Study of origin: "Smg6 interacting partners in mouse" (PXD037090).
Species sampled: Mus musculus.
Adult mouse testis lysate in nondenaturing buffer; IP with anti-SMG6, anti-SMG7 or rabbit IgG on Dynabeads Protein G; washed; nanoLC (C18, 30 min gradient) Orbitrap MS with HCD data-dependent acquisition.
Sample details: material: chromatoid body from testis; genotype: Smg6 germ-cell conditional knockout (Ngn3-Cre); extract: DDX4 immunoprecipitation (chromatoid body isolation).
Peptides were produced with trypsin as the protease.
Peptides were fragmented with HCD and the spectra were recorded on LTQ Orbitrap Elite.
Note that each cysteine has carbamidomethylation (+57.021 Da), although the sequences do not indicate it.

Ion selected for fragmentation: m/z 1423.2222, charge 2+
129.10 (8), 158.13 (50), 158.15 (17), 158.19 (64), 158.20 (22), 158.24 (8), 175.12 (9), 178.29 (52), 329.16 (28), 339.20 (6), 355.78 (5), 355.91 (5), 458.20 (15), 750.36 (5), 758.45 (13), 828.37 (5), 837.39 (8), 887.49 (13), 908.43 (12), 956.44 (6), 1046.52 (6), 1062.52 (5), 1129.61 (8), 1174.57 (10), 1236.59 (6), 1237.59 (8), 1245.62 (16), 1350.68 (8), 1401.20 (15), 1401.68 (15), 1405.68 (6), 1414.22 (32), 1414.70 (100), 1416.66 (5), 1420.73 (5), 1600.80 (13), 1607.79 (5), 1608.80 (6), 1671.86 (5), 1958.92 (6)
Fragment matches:
ion	m/z
precursor-NH3^2	1414.70
precursor-H2O^2	1414.22
b3	329.16
b11	1245.62
b4	458.20
y7	758.45
y8	887.49
y15	1600.80
b10	1174.57
y1	175.12
y10	1129.61
b9	1046.52
b18	1958.92
y16	1671.86
Interpretation: RGDESQFLLQAPGSTELEELTAQVAR
ID confidence: 90%
Mods: none
Formula: C121H197N35O44
Theoretical neutral mass: 2844.4254 Da
Error: +1.6 ppm
Protein match: Cilia- and flagella-associated protein 298 (Cfap298, Q8BL95)
Position in protein: 8-33
Protein's organism: Mus musculus
Order taken from the database: R1-D3, S5-L9, P12-E16, L17-E18, L20-A25